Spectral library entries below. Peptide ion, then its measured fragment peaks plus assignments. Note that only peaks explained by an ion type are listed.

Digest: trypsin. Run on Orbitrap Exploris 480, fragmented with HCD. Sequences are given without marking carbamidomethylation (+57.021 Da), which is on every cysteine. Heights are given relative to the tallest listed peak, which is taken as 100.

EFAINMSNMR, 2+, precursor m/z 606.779
120.0800, 18% immonium F
157.1323, 14% internal AI-CO
175.1182, 10% y1
185.1275, 3% internal AI
219.1116, 2% internal FA
228.1334, 4% internal IN
246.0894, 2% internal NM
249.1218, 44% a2
259.1071, 10% b2-H2O
277.1163, 25% b2
299.1707, 3% internal AIN
306.1582, 3% y2
330.1421, 12% b3-H2O
348.1530, 19% b3
420.1996, 6% y3
443.2247, 3% b4-H2O
490.2075, 2% y4-NH3
507.2297, 23% y4
638.2701, 28% y5
735.2809, 11% y6-NH3
752.3123, 100% y6
848.3726, 3% y7-NH3
865.3953, 38% y7
936.4316, 43% y8
How sure: 99%

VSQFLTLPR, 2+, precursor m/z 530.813
120.0796, 36% immonium F
159.1115, 17% a2
169.0955, 18% b2-H2O
175.1176, 18% y1
187.1056, 14% b2
187.1431, 12% internal LT-CO
215.1380, 7% internal LT
216.0958, 23% internal SQ
255.1435, 12% y2-NH3
261.1576, 4% internal FL
272.1686, 28% y2
297.1521, 19% b3-H2O
315.1650, 10% b3
363.1621, 9% internal SQF
385.2534, 21% y3
428.7518, 38% y7-H2O++
434.2384, 5% a4
462.2325, 5% b4
486.2994, 69% y4
599.3814, 68% y5
746.4489, 100% y6
857.4788, 12% y7-NH3
874.5103, 30% y7
943.5284, 8% y8-H2O
944.5165, 6% y8-NH3
961.5361, 34% y8
How sure: 99%

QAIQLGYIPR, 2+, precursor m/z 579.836
136.0745, 16% immonium Y
157.1321, 25% internal AI-CO
158.0909, 12% y1-NH3
172.1063, 30% a2
175.1174, 30% y1
182.0912, 36% b2-H2O
185.1268, 39% internal AI
200.1006, 38% b2
242.1467, 21% internal IQ
255.1423, 19% y2-NH3
272.1694, 46% y2
295.1757, 14% b3-H2O
296.1564, 20% b3-NH3
313.1833, 33% b3
374.2032, 14% internal YIP
385.2538, 12% y3
423.2308, 11% b4-H2O
424.2171, 17% b4-NH3
480.2766, 34% y8++
537.3024, 9% b5-NH3
548.3126, 20% y4
570.8247, 92% precursor-H2O++
605.3348, 100% y5
718.4181, 91% y6
829.4492, 22% y7-NH3
846.4753, 80% y7
959.5533, 95% y8
1030.5880, 14% y9
How sure: 99%

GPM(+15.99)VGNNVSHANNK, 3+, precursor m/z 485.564
127.0854, 78% a2
129.1010, 59% y1-H2O
130.0850, 13% y1-NH3
147.1116, 21% y1
155.0800, 36% b2
172.0707, 12% internal GN
219.1139, 28% internal M(+15.99)V-CO
238.1157, 11% b3-CH4SO
245.0930, 8% internal PM(+15.99)
247.1079, 8% internal M(+15.99)V
261.1546, 11% y2
286.1104, 8% internal GNN
292.1494, 12% y5++
302.1141, 36% b3
335.6652, 9% y6++
373.1877, 14% a4
375.1956, 21% y3
401.1815, 10% b4
442.2181, 9% y8++
446.2315, 30% y4
464.2307, 23% precursor-CH4SO+++
466.5536, 31% y13+++
466.8894, 36% y13+++ isotope
499.2397, 9% y9++
519.2394, 29% y10-NH3++
527.7497, 71% y10++
568.7736, 8% y11-NH3++
569.2745, 9% y11-NH3++ isotope
577.2795, 45% y11++
583.2881, 36% y5
618.8033, 18% y12-CH4SO++
622.2841, 11% b7-CH4SO
629.2654, 10% internal PM(+15.99)VGNN
642.2918, 14% y12-NH3++
650.8019, 27% y12++
653.3002, 11% y6-NH3
669.2622, 15% b7-NH3
670.3197, 100% y6
686.2881, 8% b7
769.3842, 15% y7
883.4329, 15% y8
1054.4973, 21% y10
How sure: 99%

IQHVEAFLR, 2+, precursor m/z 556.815
120.0801, 10% immonium F
175.1181, 25% y1
209.1381, 16% internal HV-CO
225.1212, 10% b2-NH3
237.1325, 12% internal HV
242.1490, 12% b2
379.2072, 32% b3
436.2399, 100% y7++
491.2645, 28% y8-H2O++
491.7597, 29% y8-NH3++
506.3043, 18% y4
635.3483, 60% y5
734.4128, 58% y6
871.4736, 83% y7
999.5356, 6% y8
How sure: 99%

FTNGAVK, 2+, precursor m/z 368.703
120.0796, 100% immonium F
129.1009, 6% y1-H2O
130.0849, 5% y1-NH3
147.1113, 7% y1
172.0709, 3% internal NG
216.0955, 1% internal TN
221.1262, 19% a2
228.1685, 1% y2-H2O
231.1101, 2% b2-H2O
243.1065, 10% internal NGA
246.1790, 10% y2
249.1216, 5% b2
273.1181, 2% internal TNG
317.2142, 2% y3
342.1737, 3% internal NGAV
344.1535, 5% internal TNGA
374.2367, 6% y4
471.2514, 4% y5-NH3
488.2778, 24% y5
571.3176, 2% y6-H2O
572.3017, 2% y6-NH3
589.3246, 36% y6
How sure: 99%